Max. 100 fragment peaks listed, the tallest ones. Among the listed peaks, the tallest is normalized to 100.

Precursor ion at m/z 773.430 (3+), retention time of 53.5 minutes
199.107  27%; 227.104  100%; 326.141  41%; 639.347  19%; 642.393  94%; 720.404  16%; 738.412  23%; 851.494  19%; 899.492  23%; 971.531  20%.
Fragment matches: 642.39 = y6+; 899.49 = y9+ +DAA; 326.14 = b3+ +TSH; 639.35 = b6+ +ITV; 738.41 = b7+ +V; 851.49 = b8+ +L; 720.40 = b7-H2O+; 199.11 = int. TP; 227.10 = int. PE
Likeliest peptide: TSHITVVLATPEVADAAPAAQKK
Match probability: 0.90
Formula: C102H172N28O33 | Monoisotopic mass: 2317.2642 Da | Matched intensity: 95% | Cleavages seen: 6 of 22 | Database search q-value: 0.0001

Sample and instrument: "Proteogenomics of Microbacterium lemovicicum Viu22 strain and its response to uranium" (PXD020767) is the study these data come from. The origin of the sample is Microbacterium sp. LEw-1055. Digested with trypsin. Instrument = Q Exactive HF.